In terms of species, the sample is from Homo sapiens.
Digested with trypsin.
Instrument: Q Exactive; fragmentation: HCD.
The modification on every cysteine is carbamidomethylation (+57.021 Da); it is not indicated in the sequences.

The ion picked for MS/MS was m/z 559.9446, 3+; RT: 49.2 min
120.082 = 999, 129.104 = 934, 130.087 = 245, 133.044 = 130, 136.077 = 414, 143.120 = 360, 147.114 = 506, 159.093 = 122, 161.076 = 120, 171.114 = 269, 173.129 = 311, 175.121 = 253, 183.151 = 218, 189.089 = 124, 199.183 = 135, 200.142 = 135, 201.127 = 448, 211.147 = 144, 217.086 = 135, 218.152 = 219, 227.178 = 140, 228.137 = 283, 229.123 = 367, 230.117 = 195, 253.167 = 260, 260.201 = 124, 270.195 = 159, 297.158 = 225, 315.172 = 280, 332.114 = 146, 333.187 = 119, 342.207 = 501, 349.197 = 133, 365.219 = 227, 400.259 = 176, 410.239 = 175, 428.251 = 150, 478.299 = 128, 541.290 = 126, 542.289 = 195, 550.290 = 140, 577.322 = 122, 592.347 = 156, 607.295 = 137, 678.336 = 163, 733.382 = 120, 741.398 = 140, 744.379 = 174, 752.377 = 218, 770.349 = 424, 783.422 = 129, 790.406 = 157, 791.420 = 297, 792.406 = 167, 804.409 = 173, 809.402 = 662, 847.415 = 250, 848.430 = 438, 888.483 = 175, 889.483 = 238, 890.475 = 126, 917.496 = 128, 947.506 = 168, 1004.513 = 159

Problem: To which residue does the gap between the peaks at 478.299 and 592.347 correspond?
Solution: Delta = 114.048; match: asparagine (N) (residue mass 114.043).

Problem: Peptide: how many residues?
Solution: It contains 14 residues.

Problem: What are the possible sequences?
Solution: {"YKESFDVGCNLFAK": "very high, 99%"}

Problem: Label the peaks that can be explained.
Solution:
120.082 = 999 [F immonium], 129.104 = 934 [y1-H2O], 130.087 = 245 [y1-NH3], 133.044 = 130 [C(cam) immonium], 136.077 = 414 [Y immonium], 143.120 = 360 [?], 147.114 = 506 [y1], 159.093 = 122 [?], 161.076 = 120 [?], 171.114 = 269 [?], 173.129 = 311 [?], 175.121 = 253 [?], 183.151 = 218 [?], 189.089 = 124 [?], 199.183 = 135 [?], 200.142 = 135 [y2-H2O], 201.127 = 448 [y2-NH3], 211.147 = 144 [?], 217.086 = 135 [?], 218.152 = 219 [y2], 227.178 = 140 [?], 228.137 = 283 [?], 229.123 = 367 [?], 230.117 = 195 [?], 253.167 = 260 [?], 260.201 = 124 [?], 270.195 = 159 [?], 297.158 = 225 [?], 315.172 = 280 [?], 332.114 = 146 [?], 333.187 = 119 [?], 342.207 = 501 [?], 349.197 = 133 [?], 365.219 = 227 [y3], 400.259 = 176 [?], 410.239 = 175 [?], 428.251 = 150 [?], 478.299 = 128 [y4], 541.290 = 126 [?], 542.289 = 195 [?], 550.290 = 140 [?], 577.322 = 122 [?], 592.347 = 156 [y5], 607.295 = 137 [?], 678.336 = 163 [?], 733.382 = 120 [?], 741.398 = 140 [?], 744.379 = 174 [?], 752.377 = 218 [y6], 770.349 = 424 [b6], 783.422 = 129 [?], 790.406 = 157 [?], 791.420 = 297 [?], 792.406 = 167 [?], 804.409 = 173 [?], 809.402 = 662 [y7], 847.415 = 250 [?], 848.430 = 438 [?], 888.483 = 175 [?], 889.483 = 238 [?], 890.475 = 126 [?], 917.496 = 128 [?], 947.506 = 168 [?], 1004.513 = 159 [?]

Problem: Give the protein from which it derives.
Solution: Chloride intracellular channel protein 2 (CLIC2, O15247), residues 106 to 119.

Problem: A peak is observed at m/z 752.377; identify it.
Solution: The peak at m/z 752.377 is assigned to y6, which represents the last 6 residues (CNLFAK), charge 1+.